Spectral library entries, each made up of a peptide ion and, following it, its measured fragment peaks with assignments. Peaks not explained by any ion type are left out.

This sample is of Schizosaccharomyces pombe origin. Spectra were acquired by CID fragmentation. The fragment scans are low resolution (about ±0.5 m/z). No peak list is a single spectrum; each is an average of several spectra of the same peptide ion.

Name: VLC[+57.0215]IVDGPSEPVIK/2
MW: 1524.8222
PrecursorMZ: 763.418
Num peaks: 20
373.2 20 b3
456.4 65 y4
486.3 15 b4
585.3 36 b5 or y5
657.5 41 y12++
682.4 9 b6-H2O
700.3 50 b6
714.0 8 y13++
739.4 15 b7-H2O
826.5 100 y8
827.5 14 y8 M+1
941.5 95 y9
942.5 18 y9 M+1
1040.5 57 y10
1041.4 8 y10 M+1
1070.4 57 b10
1071.5 11 b10 M+1
1153.7 22 y11
1266.5 10 b12
1313.7 7 y12
P(correct): 0.99

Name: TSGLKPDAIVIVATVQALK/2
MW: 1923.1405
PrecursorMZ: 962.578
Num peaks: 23
359.1 4 b4
659.5 5 y6
730.5 10 y7
783.7 8 y15++
829.5 10 y8
830.5 3 y8 M+1
883.4 8 b9
942.6 12 y9
943.7 5 y9 M+1
982.6 4 b10
1041.6 15 y10
1042.6 5 y10 M+1
1095.6 6 b11
1154.7 8 y11
1155.8 4 y11 M+1
1194.6 6 b12
1195.7 3 b12 M+1
1225.7 12 y12
1226.8 5 y12 M+1
1265.7 4 b13
1437.8 100 y14
1438.8 50 y14 M+1
1465.8 3 b15
P(correct): 0.99

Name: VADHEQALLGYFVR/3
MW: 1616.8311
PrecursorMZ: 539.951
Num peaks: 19
274.3 5 y2
377.8 13 y6++
421.3 17 y3
432.8 20 b8++
489.4 88 b9++
509.0 9 b10-H2O++
517.8 26 b10++
584.3 25 y4
585.4 7 y4 M+1
599.4 21 b11++
641.3 100 y5
642.3 28 y5 M+1
673.2 11 b12++
722.4 9 b13++
751.4 5 b7
754.5 19 y6
755.4 6 y6 M+1
864.5 18 b8
865.4 6 b8 M+1
P(correct): 0.99

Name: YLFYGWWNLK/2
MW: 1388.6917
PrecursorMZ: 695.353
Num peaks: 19
249.2 19 a2
277.2 22 b2
374.2 7 y3
424.2 15 b3
557.4 16 y8++
560.3 23 y4
561.4 6 y4 M+1
644.4 12 b5
686.3 12 parent-H2O++
746.4 26 y5
747.5 5 y5 M+1
803.4 79 y6
804.5 26 y6 M+1
830.4 14 b6
966.6 71 y7
967.6 28 y7 M+1
1016.5 5 b7
1113.5 100 y8
1114.5 44 y8 M+1
P(correct): 0.99

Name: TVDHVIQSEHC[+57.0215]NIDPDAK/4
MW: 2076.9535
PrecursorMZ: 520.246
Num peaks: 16
173.2 7 a2
218.1 10 y2
430.3 32 y4
431.4 5 y4 M+1
496.5 10 b9-H2O++
545.4 10 y5
550.4 12 b14+++
552.3 5 b5
620.9 31 b16+++ or y16-H2O+++
626.8 100 y16+++
643.2 17 y11++
659.7 9 y17+++
707.4 14 y12++
711.0 38 b12++
767.7 9 b13++
825.0 27 b14++
P(correct): 0.99